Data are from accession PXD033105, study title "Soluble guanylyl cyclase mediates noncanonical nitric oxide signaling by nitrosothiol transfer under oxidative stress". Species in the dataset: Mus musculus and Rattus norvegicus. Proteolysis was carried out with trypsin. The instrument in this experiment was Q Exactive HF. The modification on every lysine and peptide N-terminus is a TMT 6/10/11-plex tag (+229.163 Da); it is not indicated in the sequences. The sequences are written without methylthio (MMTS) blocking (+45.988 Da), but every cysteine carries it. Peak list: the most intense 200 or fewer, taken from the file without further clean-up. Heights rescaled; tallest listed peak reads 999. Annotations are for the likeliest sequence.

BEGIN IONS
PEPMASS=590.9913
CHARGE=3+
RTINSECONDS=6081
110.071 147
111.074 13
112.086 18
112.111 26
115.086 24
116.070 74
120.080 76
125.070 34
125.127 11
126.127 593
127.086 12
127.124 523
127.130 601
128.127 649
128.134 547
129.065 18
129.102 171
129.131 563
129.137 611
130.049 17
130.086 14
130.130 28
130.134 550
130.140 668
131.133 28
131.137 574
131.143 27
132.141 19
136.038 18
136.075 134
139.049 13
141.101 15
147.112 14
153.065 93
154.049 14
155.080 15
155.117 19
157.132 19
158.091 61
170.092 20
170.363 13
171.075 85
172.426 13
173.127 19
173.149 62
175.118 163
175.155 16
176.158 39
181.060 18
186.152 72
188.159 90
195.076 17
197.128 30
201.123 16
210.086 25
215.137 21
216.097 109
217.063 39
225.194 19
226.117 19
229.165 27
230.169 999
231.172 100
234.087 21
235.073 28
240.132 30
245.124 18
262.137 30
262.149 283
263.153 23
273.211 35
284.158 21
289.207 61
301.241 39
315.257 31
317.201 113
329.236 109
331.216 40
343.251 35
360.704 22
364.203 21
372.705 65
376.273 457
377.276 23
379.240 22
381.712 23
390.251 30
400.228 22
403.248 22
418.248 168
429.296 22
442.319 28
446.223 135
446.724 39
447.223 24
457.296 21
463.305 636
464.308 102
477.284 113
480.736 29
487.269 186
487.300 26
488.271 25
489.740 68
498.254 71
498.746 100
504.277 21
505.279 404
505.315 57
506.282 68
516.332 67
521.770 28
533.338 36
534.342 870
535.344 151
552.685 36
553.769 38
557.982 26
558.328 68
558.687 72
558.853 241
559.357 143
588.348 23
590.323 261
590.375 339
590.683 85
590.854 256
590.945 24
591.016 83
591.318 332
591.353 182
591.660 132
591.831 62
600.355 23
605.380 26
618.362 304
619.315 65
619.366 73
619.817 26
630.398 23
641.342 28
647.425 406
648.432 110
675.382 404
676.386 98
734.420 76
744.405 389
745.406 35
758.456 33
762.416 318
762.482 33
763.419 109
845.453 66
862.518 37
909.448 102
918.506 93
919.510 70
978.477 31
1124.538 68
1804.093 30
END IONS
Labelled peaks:
230.169 cleaved tag
534.342 y3
130.140 reporter ion
128.127 reporter ion
463.305 y2
129.137 reporter ion
127.130 reporter ion
126.127 reporter ion
131.137 reporter ion
129.131 reporter ion
130.134 reporter ion
128.134 reporter ion
127.124 reporter ion
376.273 y1
647.425 y4
675.382 b5
505.279 b3
744.405 b6-H2O
762.416 b6
618.362 b4
487.269 b3-H2O
418.248 b2
535.344 y3 M+1
317.201 b1
477.284 a3
648.432 y4 M+1
763.419 b6 M+1
216.097 SQ internal
909.448 b7
464.308 y2 M+1
231.172 cleaved tag M+1
676.386 b5 M+1
734.420 a6
619.366 b4 M+1
506.282 b3 M+1
1124.538 b9
516.332 y3-H2O
845.453 b7-CH4SO
289.207 a1
217.063 SM(ox)-H2O internal
862.518 y6
745.406 b6-H2O M+1
758.456 y5-NH3
978.477 b8-H2O
390.251 a2
130.130 reporter ion
235.073 SM(ox) internal
131.133 reporter ion
131.143 reporter ion
488.271 b3-H2O M+1
600.355 b4-H2O
630.398 y4-NH3
377.276 y1 M+1
379.240 y5-H2O++
173.127 SL-CO internal
132.141 reporter ion M+1
201.123 SL internal
Candidate sequences: {"STSLGSM(ox)SQLASK": "99%"}
Elemental formula: C68[13C]8H133N17[15N]2O26S
Calculated mass: 1769.9599 Da
Precursor error: -4.4 ppm
Explained intensity: 69%
Backbone bonds with an ion: 11 of 12
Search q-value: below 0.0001
Observed mass: 1769.952 Da